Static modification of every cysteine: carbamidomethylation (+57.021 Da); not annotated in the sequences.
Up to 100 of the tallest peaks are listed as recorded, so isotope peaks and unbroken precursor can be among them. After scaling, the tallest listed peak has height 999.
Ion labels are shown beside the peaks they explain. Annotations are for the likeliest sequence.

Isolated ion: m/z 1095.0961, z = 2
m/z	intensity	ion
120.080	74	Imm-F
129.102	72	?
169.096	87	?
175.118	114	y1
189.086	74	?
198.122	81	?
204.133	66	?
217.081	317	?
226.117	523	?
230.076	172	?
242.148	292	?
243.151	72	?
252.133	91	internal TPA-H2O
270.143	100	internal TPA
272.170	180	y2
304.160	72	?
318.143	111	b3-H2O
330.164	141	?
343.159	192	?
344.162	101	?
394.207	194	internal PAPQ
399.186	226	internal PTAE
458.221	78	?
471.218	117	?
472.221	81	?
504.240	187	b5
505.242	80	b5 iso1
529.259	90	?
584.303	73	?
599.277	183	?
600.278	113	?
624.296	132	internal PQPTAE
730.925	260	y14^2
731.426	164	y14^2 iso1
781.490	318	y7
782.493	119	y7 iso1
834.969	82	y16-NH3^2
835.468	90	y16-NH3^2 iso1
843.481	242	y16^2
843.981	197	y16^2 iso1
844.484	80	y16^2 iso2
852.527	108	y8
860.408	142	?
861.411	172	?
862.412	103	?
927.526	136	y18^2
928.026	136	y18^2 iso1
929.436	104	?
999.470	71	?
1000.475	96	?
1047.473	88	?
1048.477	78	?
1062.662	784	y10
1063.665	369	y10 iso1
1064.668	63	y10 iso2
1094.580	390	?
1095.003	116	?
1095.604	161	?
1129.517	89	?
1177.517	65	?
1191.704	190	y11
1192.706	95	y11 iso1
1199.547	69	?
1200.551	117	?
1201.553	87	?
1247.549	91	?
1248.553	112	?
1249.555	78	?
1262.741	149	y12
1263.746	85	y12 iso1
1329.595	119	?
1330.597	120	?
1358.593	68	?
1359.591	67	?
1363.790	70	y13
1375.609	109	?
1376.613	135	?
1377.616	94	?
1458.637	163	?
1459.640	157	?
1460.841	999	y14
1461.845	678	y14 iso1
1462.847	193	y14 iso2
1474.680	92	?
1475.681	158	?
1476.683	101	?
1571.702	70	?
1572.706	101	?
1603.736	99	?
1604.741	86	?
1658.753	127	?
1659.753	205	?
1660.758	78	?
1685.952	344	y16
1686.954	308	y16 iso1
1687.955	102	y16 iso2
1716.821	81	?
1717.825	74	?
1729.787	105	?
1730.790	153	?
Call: FSTPAPQPTAEPLAPTVLVPR
Estimated confidence: 99%
Modified residues: none
Mass error: -5.3 ppm
Bond coverage: 11 of 20
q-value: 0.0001
Organism: Mus musculus
Measured neutral mass: 2188.178 Da
Order not fixed by the main ion series: F1-T3, P4-A5, P6-Q7, P12-L13, P15-V19
Probable co-eluting peptide: SELQASLEEAEASLEHEEGK, 2+, precursor 1093.50. Ions: y2 204.133, b2 217.081, b3 330.164, b4 458.221, b5 529.259, y5 599.277, y9 999.470, y11 1199.547

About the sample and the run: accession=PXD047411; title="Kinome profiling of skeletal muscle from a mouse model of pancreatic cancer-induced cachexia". The sample material stems from Mus musculus. Sample conditions: strain: C57BL/6J; material: quadriceps muscle; extract: multiplexed kinase inhibitor bead enrichment. Digestion protease: trypsin. The spectra come from Q Exactive HF, and fragmentation was by HCD.